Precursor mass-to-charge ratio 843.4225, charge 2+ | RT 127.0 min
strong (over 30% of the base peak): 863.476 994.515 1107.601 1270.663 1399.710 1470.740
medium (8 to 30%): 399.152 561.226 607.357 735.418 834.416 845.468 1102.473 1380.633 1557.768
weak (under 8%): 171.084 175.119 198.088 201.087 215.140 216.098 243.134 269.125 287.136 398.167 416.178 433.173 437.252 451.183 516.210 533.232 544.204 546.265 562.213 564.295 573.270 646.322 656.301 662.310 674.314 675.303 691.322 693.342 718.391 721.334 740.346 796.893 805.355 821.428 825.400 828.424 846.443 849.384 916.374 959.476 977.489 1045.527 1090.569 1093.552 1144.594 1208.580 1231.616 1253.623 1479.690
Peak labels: y1 175.119, y3 437.252, y5 607.357, y6 735.418, y7 863.476, y8 994.515, y9 1107.601, y10 1270.663, y11 1399.710, y12 1470.740, y13 1557.768, b2 216.098, b3 287.136, b4 416.178, y6-17 718.391, y7-17 846.443, y8-17 977.489, y9-17 1090.569, b2-18 198.088, b3-18 269.125, b4-18 398.167, b4-17 399.152, b5-17 562.213, b6-18 674.314, b6-17 675.303, b7-18 805.355, prec-18^2 834.416, internal-AE 201.087, internal-SAEY 451.183
Candidates:
  QSAEYLMQQGLYVR [99%]
Modified residues: none | Calculated monoisotopic mass: 1684.8243 Da | Precursor mass error: +3.6 ppm | Explained intensity: 78% | Source protein: Nuclear transport factor 2 (Ntf2) domain-containing protein (BN1205_103690, B9PP21) | Protein positions: 638-651 | Precursor neutral mass: 1684.830 Da
Probably co-isolated: ELLESNFTLVGDDGTNKEATSTGK (3+, m/z 842.75): b2 243.134, y7 693.342, y11 1093.552, y12 1208.580, y14 1380.633, y15 1479.690

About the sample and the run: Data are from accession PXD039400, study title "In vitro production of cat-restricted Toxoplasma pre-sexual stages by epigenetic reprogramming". Species in the dataset: Homo sapiens and Toxoplasma gondii RH. The proteins had been digested by trypsin. Instrument for these spectra: Q Exactive HF.